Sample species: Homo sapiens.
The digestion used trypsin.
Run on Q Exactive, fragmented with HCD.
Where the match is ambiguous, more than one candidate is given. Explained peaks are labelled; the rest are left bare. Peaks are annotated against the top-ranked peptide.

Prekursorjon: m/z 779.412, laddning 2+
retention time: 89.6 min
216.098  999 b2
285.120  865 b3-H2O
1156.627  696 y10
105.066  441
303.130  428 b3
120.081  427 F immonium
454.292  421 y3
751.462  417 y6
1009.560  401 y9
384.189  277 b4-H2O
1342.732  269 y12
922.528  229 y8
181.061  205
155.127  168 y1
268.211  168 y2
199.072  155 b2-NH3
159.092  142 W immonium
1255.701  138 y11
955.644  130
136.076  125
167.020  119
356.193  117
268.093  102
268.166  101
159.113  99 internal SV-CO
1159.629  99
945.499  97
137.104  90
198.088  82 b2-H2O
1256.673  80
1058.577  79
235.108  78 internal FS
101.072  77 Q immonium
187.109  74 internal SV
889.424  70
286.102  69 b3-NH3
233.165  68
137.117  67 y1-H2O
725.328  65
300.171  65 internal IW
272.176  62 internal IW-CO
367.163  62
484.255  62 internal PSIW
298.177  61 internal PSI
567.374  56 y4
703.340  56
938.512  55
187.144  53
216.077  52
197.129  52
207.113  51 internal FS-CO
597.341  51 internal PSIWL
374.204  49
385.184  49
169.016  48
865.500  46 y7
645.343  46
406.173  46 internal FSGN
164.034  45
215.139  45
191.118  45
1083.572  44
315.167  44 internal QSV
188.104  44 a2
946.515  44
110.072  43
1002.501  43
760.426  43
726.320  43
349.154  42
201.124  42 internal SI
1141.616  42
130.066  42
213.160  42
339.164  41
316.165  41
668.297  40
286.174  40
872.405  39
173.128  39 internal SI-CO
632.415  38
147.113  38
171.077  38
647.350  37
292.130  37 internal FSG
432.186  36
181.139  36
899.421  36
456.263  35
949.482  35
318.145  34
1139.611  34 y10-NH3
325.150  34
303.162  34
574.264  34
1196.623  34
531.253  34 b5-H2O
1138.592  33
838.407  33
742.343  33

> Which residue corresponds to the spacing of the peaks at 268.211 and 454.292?
Measured gap 186.081 versus residue mass 186.079: a match to tryptophan (W).

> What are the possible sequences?
1) SQSVFSGNPSIWLK[Label:13C(6)15N(2)] | 99%

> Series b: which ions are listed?
b2 and b3.

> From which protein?
Transmembrane protein 214 (TMEM214, Q6NUQ4), residues 130 to 143.